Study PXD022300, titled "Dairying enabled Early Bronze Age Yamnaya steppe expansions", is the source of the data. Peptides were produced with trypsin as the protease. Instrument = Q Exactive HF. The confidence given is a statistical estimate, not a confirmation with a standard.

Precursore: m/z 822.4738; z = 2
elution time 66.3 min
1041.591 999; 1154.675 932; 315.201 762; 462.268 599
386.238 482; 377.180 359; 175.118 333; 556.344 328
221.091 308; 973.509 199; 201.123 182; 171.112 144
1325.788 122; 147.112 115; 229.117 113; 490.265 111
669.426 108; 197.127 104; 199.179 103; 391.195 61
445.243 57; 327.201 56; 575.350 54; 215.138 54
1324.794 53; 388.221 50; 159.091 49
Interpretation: YGVGILGSEVIGLAPAK 99%
Chemical formula: C76H126N18O22
Intensity explained: 82%
Backbone bonds with an ion: 9 of 16
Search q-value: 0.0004
Stretches of unproven order: Y1-G2, V3-G4, G7-V10, G12-L13, P15-A16
Peaks accounted for:
1041.591 999 "y11"; 1154.675 932 "y12"; 315.201 762 "y3"; 462.268 599 "a5"
386.238 482 "y4"; 377.180 359 "b4"; 175.118 333 "none"; 556.344 328 "y6"
221.091 308 "b2"; 973.509 199 "none"; 201.123 182 "y2-NH3"; 171.112 144 "internal GI"
1325.788 122 "none"; 147.112 115 "y1"; 229.117 113 "internal EV"; 490.265 111 "b5"
669.426 108 "y7"; 197.127 104 "none"; 199.179 103 "none"; 391.195 61 "none"
445.243 57 "none"; 327.201 56 "internal GVGI"; 575.350 54 "none"; 215.138 54 "none"
1324.794 53 "none"; 388.221 50 "none"; 159.091 49 "none"